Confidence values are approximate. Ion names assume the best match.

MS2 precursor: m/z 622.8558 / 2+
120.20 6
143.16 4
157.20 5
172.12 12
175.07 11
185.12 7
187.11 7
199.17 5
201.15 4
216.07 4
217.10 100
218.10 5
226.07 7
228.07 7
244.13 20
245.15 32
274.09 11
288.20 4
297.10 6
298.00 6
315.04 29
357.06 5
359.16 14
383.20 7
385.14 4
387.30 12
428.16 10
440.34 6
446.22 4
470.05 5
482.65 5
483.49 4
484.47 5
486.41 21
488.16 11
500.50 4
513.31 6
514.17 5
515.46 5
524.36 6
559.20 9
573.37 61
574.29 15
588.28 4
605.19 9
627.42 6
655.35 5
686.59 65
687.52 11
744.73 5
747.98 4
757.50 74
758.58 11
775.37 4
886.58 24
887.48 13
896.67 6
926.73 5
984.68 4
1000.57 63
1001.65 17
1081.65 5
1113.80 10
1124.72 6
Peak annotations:
157.20 → y1-H2O
175.07 → y1
217.10 → a2
245.15 → b2
274.09 → y2
359.16 → b3
387.30 → y3
486.41 → y4
488.16 → b4
559.20 → b5
573.37 → y5
574.29 → y5 M+1
655.35 → b6-NH3
686.59 → y6
687.52 → y6 M+1
757.50 → y7
758.58 → y7 M+1
886.58 → y8
887.48 → y8 M+1
1000.57 → y9
1001.65 → y9 M+1
1113.80 → y10
Proposed peptides:
* MLNEALSVLVR | high
PTMs: none
Chemical formula: C54H97N15O16S
Monoisotopic mass: 1243.6958 Da
Bonds covered: 10 of 10
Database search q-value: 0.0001

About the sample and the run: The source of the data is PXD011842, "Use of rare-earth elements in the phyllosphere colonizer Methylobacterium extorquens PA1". Origin (species): Methylorubrum extorquens PA1. Protease for the digest: trypsin. For these measurements the instrument was Orbitrap Fusion and fragmentation was done by HCD. Fragment m/z values are accurate only to about 0.5.